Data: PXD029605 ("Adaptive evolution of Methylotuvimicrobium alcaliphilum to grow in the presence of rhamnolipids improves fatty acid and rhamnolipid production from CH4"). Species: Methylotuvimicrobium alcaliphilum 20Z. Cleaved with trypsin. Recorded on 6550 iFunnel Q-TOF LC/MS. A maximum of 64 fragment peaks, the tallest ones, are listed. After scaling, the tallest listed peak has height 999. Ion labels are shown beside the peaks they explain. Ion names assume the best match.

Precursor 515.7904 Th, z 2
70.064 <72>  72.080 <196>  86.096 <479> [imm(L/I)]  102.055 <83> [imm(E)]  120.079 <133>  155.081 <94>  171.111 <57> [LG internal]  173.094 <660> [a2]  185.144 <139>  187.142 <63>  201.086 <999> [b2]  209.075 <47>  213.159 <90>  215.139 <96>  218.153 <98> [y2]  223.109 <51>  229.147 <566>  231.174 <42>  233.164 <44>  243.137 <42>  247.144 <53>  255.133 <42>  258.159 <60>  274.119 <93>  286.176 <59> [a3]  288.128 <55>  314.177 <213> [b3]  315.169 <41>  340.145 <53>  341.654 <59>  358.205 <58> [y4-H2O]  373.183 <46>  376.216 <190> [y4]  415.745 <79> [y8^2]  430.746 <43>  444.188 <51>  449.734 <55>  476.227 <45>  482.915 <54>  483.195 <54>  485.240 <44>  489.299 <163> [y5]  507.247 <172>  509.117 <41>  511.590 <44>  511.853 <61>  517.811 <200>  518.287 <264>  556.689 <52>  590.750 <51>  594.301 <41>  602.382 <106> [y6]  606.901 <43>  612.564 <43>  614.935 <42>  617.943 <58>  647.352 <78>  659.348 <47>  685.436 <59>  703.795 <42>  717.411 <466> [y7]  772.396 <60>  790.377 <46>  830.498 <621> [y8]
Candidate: AELDLLGTAK
Probability: 0.99
Could also be: none
PTMs: none
Monoisotopic mass: 1029.5706 Da
Share of listed intensity explained: 52%
Protein match: Chaperonin GroEL (groL, G4SW72)
Precursor neutral mass: 1029.566 Da
Residues whose order the peaks leave open: A1-E2, G7-T8, A9-K10